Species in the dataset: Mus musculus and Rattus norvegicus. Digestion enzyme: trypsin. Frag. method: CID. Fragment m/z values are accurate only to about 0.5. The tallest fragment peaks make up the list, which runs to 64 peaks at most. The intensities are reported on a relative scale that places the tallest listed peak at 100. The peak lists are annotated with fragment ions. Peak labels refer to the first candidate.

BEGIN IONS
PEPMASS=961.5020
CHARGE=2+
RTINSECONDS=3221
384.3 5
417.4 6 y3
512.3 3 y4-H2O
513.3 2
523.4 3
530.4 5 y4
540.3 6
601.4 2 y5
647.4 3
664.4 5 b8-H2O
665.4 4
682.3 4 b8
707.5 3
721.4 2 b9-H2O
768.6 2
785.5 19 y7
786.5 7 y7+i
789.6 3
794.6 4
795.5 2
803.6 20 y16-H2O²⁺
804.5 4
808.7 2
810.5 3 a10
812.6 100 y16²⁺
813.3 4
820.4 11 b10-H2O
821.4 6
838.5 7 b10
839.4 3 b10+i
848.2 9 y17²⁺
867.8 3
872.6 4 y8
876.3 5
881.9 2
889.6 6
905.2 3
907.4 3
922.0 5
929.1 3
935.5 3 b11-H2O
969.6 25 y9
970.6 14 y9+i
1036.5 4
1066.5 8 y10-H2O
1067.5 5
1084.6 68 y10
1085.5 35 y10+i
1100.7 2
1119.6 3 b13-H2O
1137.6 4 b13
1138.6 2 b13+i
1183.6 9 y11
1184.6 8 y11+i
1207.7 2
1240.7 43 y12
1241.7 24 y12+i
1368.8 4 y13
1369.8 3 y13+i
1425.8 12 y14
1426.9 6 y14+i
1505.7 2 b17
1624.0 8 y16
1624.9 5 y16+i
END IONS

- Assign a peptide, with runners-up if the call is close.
  LGGAPTGQGVS[+27.9949]PSPSAILER
Conf.: 0.90

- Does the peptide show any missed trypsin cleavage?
  Zero missed sites.

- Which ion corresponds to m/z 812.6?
  You are looking at y16²⁺ at m/z 812.6, which corresponds to the last 16 residues (PTGQGVSPSPSAILER), charge 2+.